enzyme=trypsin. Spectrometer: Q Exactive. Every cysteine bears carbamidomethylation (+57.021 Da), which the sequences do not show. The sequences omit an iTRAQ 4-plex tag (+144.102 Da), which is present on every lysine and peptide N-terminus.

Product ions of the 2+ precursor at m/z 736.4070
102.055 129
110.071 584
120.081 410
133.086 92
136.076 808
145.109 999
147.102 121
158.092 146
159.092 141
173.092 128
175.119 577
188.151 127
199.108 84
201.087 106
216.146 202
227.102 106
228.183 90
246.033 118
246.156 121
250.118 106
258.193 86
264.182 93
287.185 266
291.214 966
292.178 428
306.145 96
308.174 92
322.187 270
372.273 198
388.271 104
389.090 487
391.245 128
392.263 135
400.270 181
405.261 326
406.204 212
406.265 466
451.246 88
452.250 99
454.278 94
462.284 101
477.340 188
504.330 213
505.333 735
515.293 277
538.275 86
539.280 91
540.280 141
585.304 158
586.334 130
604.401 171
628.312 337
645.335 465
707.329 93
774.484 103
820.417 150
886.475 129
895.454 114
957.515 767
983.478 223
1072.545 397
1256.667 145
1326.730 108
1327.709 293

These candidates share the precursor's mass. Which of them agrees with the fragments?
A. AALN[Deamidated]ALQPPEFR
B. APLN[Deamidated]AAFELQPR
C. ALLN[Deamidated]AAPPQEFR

A, sequence AALN[Deamidated]ALQPPEFR. Matched b and y ions: 12 for A, 3 for B and 4 for C.

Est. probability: 0.99
Peak labels: 175.119 (y1), 322.187 (y2), 645.335 (y5), 886.475 (y7), 957.515 (y8), 1072.545 (y9), 1256.667 (y11), 216.146 (b1), 287.185 (b2), 400.270 (b3), 515.293 (b4), 586.334 (b5), 158.092 (y1-17), 628.312 (y5-17), 188.151 (a1), 372.273 (a3), 102.055 (E immonium), 120.081 (F immonium), 145.109 (intact tag)